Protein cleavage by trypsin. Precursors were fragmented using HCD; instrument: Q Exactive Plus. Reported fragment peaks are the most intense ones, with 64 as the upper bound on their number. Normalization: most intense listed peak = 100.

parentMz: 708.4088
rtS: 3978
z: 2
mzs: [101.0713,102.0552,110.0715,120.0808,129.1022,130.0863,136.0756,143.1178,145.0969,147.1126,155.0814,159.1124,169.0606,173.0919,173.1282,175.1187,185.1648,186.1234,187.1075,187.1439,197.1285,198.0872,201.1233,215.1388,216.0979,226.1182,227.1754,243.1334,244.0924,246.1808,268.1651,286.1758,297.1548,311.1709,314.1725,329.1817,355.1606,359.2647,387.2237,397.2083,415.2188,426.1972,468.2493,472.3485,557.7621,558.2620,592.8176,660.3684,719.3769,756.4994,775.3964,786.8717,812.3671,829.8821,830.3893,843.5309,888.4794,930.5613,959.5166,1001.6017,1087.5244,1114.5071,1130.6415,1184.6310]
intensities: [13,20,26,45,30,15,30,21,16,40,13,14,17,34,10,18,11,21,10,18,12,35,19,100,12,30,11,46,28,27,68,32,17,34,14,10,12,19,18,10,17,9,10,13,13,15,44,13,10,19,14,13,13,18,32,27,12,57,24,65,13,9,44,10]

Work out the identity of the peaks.
mz,ion
147.1126,y1 +K
246.1808,y2 +V
359.2647,y3 +I
472.3485,y4 +L
756.4994,y7 +GNL
843.5309,y8 +S
930.5613,y9 +S
1001.6017,y10 +A
1130.6415,y11 +E
173.0919,b2 +AT
286.1758,b3 +I
415.2188,b4 +E
129.1022,y1-H2O
130.0863,y1-NH3
155.0814,b2-H2O
268.1651,b3-H2O
397.2083,b4-H2O
468.2493,b5-H2O
145.0969,a2
387.2237,a4
314.1725,int. IEA
102.0552,Imm-E

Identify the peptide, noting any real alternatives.
1) ATIEASSGNLLIVK: 0.99

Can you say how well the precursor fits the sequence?
Theoretical m/z 708.4088; mass error -0.1 ppm.